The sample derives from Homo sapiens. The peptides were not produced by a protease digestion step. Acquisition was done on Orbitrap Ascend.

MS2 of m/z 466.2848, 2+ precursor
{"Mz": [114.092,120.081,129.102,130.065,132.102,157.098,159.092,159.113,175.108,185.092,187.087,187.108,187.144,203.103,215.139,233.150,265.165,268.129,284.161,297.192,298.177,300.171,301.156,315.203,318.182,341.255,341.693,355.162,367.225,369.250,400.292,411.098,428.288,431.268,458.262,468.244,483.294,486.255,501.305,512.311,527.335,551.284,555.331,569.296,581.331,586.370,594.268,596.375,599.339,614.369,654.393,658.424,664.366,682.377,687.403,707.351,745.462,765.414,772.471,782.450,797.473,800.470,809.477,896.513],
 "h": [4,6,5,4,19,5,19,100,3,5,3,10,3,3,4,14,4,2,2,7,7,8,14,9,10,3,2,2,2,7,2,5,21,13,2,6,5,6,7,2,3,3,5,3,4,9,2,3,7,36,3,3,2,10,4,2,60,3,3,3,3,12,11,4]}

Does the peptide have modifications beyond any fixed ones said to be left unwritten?
None.

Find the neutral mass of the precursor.
The value is 930.555 Da, the product of (m/z − 1.00728) and 2.

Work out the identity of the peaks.
132.10 -> y1+ | 318.18 -> y2+ | 431.27 -> y3+ | 658.42 -> y5+ | 745.46 -> y6+ | 187.11 -> b2+ | 501.31 -> b5+ | 800.47 -> b7+ | 114.09 -> y1-H2O+ | 300.17 -> y2-H2O+ | 483.29 -> b5-H2O+ | 596.38 -> b6-H2O+ | 782.45 -> b7-H2O+ | 159.11 -> a2+ | 772.47 -> a7+ | 297.19 -> internal-VSK-H2O | 315.20 -> internal-VSK | 341.26 -> internal-KVL | 428.29 -> internal-SKVL | 527.34 -> internal-KVLW | 159.09 -> immonium W

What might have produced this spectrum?
SVSKVLWL
Confidence: confident
Runners-up: none close

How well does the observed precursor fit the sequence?
Taking 466.2842 as the calculated m/z, the error equals +1.3 ppm.

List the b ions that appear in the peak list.
b2, b5 and b7.

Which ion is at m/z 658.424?
The ion y5+ gives the peak at m/z 658.424; it corresponds to the last 5 residues (KVLWL), charge 1+.

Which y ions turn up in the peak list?
y1, y2, y3, y5 and y6.